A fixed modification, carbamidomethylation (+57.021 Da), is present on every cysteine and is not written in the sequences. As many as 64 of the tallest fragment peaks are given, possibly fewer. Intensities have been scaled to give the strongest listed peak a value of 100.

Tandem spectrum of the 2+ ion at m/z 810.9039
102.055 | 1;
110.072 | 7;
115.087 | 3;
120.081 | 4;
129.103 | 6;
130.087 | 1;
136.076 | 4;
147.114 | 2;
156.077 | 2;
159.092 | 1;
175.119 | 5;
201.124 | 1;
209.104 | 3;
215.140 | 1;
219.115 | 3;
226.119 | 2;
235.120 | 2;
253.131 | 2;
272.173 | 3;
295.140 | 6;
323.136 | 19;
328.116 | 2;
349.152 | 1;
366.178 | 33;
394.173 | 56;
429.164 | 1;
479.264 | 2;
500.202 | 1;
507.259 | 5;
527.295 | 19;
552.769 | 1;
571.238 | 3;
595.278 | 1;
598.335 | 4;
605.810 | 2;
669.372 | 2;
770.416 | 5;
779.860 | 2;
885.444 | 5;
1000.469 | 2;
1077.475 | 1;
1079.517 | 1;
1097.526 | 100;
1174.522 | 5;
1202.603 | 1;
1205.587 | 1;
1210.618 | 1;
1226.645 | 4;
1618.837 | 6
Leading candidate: QGGPALPDDTAAPSAPR - 0.99
Modifications: none; Explained intensity: 69%; Bond coverage: 10 of 16; Protein match: Intraflagellar transport protein 43 (30M24.315, Q586Q5); Measured neutral mass: 1619.793 Da
Fragment ions:
y1+	175.119
internal GPA	226.119
y2+	272.173
b4-NH3+	323.136
internal PDD	328.116
b5-NH3+	394.173
internal PDDT	429.164
internal PDDTA	500.202
b6-NH3+	507.259
y5+	527.295
internal PDDTAA	571.238
y6+	598.335
y12++	605.810
y7+	669.372
y8+	770.416
y9+	885.444
y10+	1000.469
b12-NH3+	1077.475
y11-H2O+	1079.517
y11+	1097.526
y12+	1210.618

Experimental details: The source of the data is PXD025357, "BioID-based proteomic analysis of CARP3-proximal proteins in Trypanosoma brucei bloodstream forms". Material from Trypanosoma brucei was analysed. Recorded for this sample: material: cells; time: bloodstream form. Enzyme: trypsin. Acquired on Q Exactive. Charge deconvolution was applied to those fragments whose charge was readable.